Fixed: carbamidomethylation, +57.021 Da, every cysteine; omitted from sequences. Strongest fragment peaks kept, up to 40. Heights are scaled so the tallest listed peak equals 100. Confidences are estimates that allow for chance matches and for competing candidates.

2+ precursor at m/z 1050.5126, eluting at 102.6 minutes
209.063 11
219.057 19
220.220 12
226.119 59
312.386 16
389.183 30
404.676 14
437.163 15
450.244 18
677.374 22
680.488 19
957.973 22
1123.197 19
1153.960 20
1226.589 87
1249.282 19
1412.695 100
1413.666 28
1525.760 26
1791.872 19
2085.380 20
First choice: GEPQYISVGYVDDVQFQR 90%
Modifications: none | Cleavages seen: 5 of 17 | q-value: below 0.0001 | Source protein: Histocompatibility 2, M region locus 3 (H2-M3, Q31093) | Residues: 42-59 | Observed mass: 2099.011 Da
Peak labels: 450.244 y3 | 677.374 y5 | 1226.589 y10 | 1412.695 y12 | 1525.760 y13 | 226.119 int(PQ) | 389.183 int(PQY)

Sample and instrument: The sample comes from Mus musculus. Recorded for this sample: strain: EL4; tumor type: T cell lymphoma; extract: membrane-enriched fraction. The protease used was trypsin. The mass spectrometer used was Q Exactive, with HCD as the fragmentation method.